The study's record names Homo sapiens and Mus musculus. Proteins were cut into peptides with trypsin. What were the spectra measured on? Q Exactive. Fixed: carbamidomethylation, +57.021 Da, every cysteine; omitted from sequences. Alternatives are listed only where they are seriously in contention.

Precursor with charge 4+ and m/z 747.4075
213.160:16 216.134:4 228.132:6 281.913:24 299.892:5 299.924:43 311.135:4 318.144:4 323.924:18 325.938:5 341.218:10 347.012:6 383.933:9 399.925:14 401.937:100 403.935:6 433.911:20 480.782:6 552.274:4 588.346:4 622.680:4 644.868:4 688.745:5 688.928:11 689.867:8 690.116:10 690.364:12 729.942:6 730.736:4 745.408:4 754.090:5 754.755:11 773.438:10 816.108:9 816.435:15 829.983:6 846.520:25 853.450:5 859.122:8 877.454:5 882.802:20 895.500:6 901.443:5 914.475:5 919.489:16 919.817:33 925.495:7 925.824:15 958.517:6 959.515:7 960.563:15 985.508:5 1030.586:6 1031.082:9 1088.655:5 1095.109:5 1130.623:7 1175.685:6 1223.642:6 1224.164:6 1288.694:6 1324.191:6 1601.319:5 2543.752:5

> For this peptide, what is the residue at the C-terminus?
Residue: arginine (R).

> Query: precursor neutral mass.
Mass (neutral) 2985.601 Da, computed as (m/z − 1.00728) × 4.

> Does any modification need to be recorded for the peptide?
No.

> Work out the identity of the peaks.
* 846.520 = y7+
* 960.563 = y8+ +N
* 480.782 = y8++
* 1088.655 = y9+ +K
* 1175.685 = y10+ +S
* 588.346 = y10++
* 773.438 = y14++
* 829.983 = y15++ +L
* 895.500 = y16++ +M
* 1030.586 = y19++ +AAK
* 1095.109 = y20++ +E
* 1130.623 = y21++ +A
* 754.090 = y21+++
* 1223.642 = y23++ +GE
* 816.108 = y23+++
* 859.122 = y24+++ +E
* 882.802 = y25+++ +A
* 925.495 = y26+++ +Q
* 958.517 = y27+++ +V
* 213.160 = b2+ +IV
* 341.218 = b3+ +Q
* 318.144 = int PGY
* 816.435 = y23+++ isotope
* 925.824 = y26+++ isotope
* 1031.082 = y19++ isotope

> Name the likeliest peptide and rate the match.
{"IVQAEGEAEAAKMLGEALSKNPGYIKLR": "99%"}

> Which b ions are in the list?
b2 and b3.

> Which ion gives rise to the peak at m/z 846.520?
You are looking at y7+ at m/z 846.520, which corresponds to the last 7 residues (PGYIKLR), charge 1+.